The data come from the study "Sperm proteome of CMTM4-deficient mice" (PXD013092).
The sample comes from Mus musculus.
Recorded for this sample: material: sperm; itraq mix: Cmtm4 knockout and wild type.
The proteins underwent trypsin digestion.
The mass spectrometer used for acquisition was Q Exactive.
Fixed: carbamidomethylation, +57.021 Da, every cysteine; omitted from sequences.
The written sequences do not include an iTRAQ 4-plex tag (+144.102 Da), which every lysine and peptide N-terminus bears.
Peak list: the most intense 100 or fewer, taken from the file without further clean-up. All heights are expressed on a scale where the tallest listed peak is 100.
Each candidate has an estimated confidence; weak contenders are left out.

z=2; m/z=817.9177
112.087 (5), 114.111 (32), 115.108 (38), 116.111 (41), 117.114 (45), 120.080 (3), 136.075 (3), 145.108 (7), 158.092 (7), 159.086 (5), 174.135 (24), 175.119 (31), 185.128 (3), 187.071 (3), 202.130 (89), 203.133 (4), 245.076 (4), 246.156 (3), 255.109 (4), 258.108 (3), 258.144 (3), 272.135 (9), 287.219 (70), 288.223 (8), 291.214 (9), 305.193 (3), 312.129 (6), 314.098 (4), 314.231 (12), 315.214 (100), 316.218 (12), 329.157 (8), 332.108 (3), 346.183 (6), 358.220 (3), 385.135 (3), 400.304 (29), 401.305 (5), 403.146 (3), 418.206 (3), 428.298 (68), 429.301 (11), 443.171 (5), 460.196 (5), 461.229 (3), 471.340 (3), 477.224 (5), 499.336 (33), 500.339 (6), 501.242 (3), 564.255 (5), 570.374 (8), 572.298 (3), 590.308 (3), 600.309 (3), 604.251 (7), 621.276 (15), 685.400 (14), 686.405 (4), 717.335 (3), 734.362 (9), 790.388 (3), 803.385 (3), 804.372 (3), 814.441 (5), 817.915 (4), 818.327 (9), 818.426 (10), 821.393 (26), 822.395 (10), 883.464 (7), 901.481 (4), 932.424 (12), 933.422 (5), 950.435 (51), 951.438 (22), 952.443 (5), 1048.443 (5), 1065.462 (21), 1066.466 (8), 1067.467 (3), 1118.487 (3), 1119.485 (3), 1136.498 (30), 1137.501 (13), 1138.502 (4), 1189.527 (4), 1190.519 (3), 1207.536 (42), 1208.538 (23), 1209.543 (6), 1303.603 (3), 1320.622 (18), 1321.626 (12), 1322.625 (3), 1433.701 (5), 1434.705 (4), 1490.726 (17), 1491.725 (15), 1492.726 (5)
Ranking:
#1 GILAADESIGSMGNR | 99%
Modified residues: only the fixed ones; Formula: C64[13C]3H115N20[15N]O24S; Intensity explained: 89%; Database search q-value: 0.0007; Source protein: Fructose-bisphosphate aldolase (Aldoart1, A6ZI46); Precursor neutral mass: 1633.821 Da; Stretches of unproven order: G13-N14
Fragment ions: [(175.12, "y1"), (346.18, "y3"), (477.22, "y4"), (564.26, "y5"), (621.28, "y6"), (734.36, "y7"), (821.39, "y8"), (950.44, "y9"), (1065.46, "y10"), (1136.50, "y11"), (1207.54, "y12"), (1320.62, "y13"), (1433.70, "y14"), (202.13, "b1"), (315.21, "b2"), (428.30, "b3"), (499.34, "b4"), (570.37, "b5"), (685.40, "b6"), (814.44, "b7"), (901.48, "b8"), (158.09, "y1-NH3"), (272.14, "y2-NH3"), (329.16, "y3-NH3"), (460.20, "y4-NH3"), (604.25, "y6-NH3"), (717.34, "y7-NH3"), (803.39, "y8-H2O"), (804.37, "y8-NH3"), (932.42, "y9-H2O"), (1048.44, "y10-NH3"), (1118.49, "y11-H2O"), (1189.53, "y12-H2O"), (1303.60, "y13-NH3"), (883.46, "b8-H2O"), (174.14, "a1"), (287.22, "a2"), (400.30, "a3"), (471.34, "a4"), (817.92, "precursor++"), (185.13, "int LA"), (187.07, "int AD"), (245.08, "int DE"), (258.11, "int AAD"), (258.14, "int SIG"), (314.10, "int DES-H2O"), (332.11, "int DES"), (403.15, "int ADES"), (112.09, "imm. R-NH3"), (145.11, "cleaved tag"), (114.11, "reporter ion"), (115.11, "reporter ion"), (116.11, "reporter ion"), (117.11, "reporter ion"), (203.13, "b1 iso1"), (288.22, "a2 iso1"), (316.22, "b2 iso1"), (401.31, "a3 iso1"), (429.30, "b3 iso1"), (500.34, "b4 iso1"), (686.41, "b6 iso1"), (822.40, "y8 iso1"), (933.42, "y9-H2O iso1"), (951.44, "y9 iso1"), (952.44, "y9 iso2"), (1066.47, "y10 iso1"), (1067.47, "y10 iso2"), (1119.49, "y11-H2O iso1"), (1137.50, "y11 iso1"), (1138.50, "y11 iso2"), (1208.54, "y12 iso1"), (1209.54, "y12 iso2"), (1321.63, "y13 iso1"), (1322.63, "y13 iso2"), (1434.71, "y14 iso1")]